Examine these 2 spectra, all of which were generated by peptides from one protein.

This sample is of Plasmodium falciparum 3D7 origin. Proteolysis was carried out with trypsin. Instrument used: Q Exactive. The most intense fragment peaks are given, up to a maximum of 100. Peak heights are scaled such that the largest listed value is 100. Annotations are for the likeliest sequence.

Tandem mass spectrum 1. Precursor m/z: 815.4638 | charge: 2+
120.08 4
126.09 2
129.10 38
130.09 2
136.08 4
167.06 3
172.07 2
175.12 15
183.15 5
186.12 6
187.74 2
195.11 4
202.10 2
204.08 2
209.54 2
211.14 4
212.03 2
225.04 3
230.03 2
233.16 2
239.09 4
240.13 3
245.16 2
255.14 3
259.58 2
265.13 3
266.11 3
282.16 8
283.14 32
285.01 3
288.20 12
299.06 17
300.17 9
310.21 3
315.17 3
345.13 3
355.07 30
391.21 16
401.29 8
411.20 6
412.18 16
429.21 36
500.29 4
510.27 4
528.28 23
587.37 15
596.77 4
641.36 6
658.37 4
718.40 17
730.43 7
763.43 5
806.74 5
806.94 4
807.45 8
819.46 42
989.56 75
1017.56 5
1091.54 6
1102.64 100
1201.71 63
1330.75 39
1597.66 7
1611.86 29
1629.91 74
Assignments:
mz,ion
175.12,y1
288.20,y2
401.29,y3
587.37,y4
718.40,y5
819.46,y6
989.56,y7
1102.64,y8
1201.71,y9
1330.75,y10
172.07,b2
300.17,b3
429.21,b4
528.28,b5
641.36,b6
282.16,b3-H2O
283.14,b3-NH3
411.20,b4-H2O
412.18,b4-NH3
510.27,b5-H2O
500.29,a5
1629.91,precursor
186.12,int. GK
315.17,int. GKE
126.09,imm(K(ac)-NH3)
Proposed peptides:
1. NGKEVLK[Acetyl]TMWLLR 90%

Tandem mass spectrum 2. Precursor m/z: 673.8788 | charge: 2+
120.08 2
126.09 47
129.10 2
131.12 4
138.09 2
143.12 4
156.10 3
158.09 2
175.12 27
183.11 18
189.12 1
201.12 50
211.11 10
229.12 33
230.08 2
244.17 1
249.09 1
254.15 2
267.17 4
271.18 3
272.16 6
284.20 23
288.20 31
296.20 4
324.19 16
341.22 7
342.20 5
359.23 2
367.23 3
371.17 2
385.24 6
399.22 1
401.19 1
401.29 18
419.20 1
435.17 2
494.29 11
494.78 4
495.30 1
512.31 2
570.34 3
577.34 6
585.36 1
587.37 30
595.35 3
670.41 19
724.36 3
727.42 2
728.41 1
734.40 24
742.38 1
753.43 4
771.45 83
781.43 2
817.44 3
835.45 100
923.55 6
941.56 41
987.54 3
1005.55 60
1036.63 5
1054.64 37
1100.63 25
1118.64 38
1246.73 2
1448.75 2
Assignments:
mz,ion
175.12,y1
288.20,y2
401.29,y3
587.37,y4
734.40,y5
835.45,y6
1005.55,y7
1118.64,y8
229.12,b2
342.20,b3
512.31,b4
158.09,y1-NH3
271.18,y2-NH3
570.34,y4-NH3
670.41,y5-CH4SO
771.45,y6-CH4SO
817.44,y6-H2O
941.56,y7-CH4SO
987.54,y7-H2O
1054.64,y8-CH4SO
1100.63,y8-H2O
211.11,b2-H2O
324.19,b3-H2O
595.35,b5-H2O
742.38,b6-H2O
201.12,a2
244.17,int. K[Acetyl]T-CO
249.09,int. TM[Oxidation]
254.15,int. K[Acetyl]T-H2O
272.16,int. K[Acetyl]T
284.20,int. LK[Acetyl]
367.23,int. LK[Acetyl]T-H2O
385.24,int. LK[Acetyl]T
401.19,int. K[Acetyl]TM[Oxidation]-H2O
419.20,int. K[Acetyl]TM[Oxidation]
435.17,int. TM[Oxidation]W
126.09,imm(K(ac)-NH3)
143.12,imm(K(ac))
Proposed peptides:
1. EVLK[Acetyl]TM[Oxidation]WLLR 90%

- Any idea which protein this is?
  Avidin (AVD, P02701, Gallus gallus).

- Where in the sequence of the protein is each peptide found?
  NGKEVLKTMWLLR (112-124), EVLKTMWLLR (115-124).

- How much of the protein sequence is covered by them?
  Of 152 residues, they cover 13 (9%).